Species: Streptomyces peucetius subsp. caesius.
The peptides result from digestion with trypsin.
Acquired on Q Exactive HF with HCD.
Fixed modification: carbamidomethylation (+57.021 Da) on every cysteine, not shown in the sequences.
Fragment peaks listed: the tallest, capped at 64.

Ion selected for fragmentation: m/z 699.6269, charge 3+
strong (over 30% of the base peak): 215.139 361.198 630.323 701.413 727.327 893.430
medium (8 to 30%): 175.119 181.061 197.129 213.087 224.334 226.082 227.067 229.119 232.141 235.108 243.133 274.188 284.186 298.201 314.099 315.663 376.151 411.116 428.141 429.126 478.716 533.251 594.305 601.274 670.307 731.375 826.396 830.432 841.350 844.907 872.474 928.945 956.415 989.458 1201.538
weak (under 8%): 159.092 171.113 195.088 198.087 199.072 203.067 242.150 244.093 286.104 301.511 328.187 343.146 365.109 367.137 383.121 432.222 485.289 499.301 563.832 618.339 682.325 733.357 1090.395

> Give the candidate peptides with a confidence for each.
QDSDFSSEPDYVGHGDWR
Assignment confidence: secure
Competing matches: n/a

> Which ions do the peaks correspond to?
159.092 imm. W, 175.119 y1, 226.082 b2-H2O, 227.067 b2-NH3, 244.093 b2, 314.099 b3-NH3, 361.198 y2, 367.137 internal GHGD, 376.151 internal PDY, 428.141 b4-H2O, 429.126 b4-NH3, 533.251 y4, 601.274 y10^2, 670.307 y5, 727.327 y6, 826.396 y7, 989.458 y8, 1090.395 b10-H2O, 1201.538 y10

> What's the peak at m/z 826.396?
At m/z 826.396 the ion is y7, which denotes the last 7 residues (VGHGDWR), charge 1+.